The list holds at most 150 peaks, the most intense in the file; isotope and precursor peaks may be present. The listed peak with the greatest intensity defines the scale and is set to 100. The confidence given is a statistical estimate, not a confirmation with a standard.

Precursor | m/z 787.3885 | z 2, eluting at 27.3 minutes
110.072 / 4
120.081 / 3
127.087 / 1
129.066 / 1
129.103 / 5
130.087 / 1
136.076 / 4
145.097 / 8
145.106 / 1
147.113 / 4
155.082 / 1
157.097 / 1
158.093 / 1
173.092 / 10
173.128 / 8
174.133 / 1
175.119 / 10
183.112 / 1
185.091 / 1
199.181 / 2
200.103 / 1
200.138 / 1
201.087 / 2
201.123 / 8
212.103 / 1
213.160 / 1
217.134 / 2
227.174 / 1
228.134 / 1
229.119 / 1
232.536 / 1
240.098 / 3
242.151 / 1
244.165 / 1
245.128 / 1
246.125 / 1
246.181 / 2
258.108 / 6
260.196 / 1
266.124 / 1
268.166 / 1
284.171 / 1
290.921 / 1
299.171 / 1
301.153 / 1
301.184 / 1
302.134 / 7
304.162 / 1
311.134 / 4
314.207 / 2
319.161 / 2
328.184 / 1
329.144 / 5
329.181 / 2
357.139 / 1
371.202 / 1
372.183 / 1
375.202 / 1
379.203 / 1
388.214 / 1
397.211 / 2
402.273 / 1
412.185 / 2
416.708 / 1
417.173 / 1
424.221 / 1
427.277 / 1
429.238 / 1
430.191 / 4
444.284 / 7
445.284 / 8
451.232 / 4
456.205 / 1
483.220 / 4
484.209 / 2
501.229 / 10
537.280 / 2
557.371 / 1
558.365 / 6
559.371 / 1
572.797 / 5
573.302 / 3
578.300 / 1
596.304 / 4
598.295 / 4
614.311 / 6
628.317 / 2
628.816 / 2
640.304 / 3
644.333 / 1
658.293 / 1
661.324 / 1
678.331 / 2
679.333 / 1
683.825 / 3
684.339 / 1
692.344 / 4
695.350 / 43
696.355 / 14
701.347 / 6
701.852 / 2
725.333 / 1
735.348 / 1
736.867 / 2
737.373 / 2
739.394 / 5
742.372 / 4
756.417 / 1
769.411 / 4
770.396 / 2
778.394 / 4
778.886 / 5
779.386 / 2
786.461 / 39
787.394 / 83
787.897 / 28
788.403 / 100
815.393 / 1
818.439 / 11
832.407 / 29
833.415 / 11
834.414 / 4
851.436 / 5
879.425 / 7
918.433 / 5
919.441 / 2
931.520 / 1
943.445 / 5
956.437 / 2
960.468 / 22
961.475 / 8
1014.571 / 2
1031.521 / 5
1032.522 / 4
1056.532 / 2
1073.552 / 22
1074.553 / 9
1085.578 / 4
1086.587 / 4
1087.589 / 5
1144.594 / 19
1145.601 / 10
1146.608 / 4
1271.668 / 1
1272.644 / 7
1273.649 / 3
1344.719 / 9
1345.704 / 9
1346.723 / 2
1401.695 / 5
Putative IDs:
1. TAEQALQHPFFER - confident, 99%
Molecular formula: C71H104N20O21
Calculated mass: 1572.7685 Da
Residues the ladder does not order: none
Peak assignments:
175.119: y1
304.162: y2
451.232: y3
598.295: y4
695.350: y5
832.407: y6
416.708: y6^2
960.468: y7
1073.552: y8
537.280: y8^2
1144.594: y9
572.797: y9^2
1272.644: y10
1401.695: y11
701.347: y11^2
736.867: y12^2
173.092: b2
302.134: b3
430.191: b4
501.229: b5
614.311: b6
742.372: b7
879.425: b8
158.093: y1-NH3
678.331: y5-NH3
815.393: y6-NH3
943.445: y7-NH3
1056.532: y8-NH3
628.317: y10-NH3^2
692.344: y11-H2O^2
155.082: b2-H2O
412.185: b4-H2O
483.220: b5-H2O
484.209: b5-NH3
596.304: b6-H2O
145.097: a2
851.436: a8
778.394: parent-H2O^2
778.886: parent-NH3^2
787.394: parent^2
200.103: int QA
201.087: int AE
217.134: int PF-CO
240.098: int EQ-H2O
242.151: int LQ
245.128: int PF
258.108: int EQ
266.124: int QH
311.134: int AEQ-H2O
329.144: int AEQ
110.072: H immonium
120.081: F immonium
573.302: y9^2 iso1
628.816: y10-NH3^2 iso1
679.333: y5-NH3 iso1
696.355: y5 iso1
701.852: y11^2 iso1
737.373: y12^2 iso1
779.386: parent-NH3^2 iso1
787.897: parent^2 iso1
833.415: y6 iso1
834.414: y6 iso2
961.475: y7 iso1
1074.553: y8 iso1
1145.601: y9 iso1
1146.608: y9 iso2
1273.649: y10 iso1

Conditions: The sample was sourced from Homo sapiens. Sample details: run type: fraction series; strain: Hep3B; material: cells; health: hepatocellular carcinoma; method: Q Exactive, data-dependent LC-MS/MS; fraction: fraction 6. Precursors were fragmented using HCD.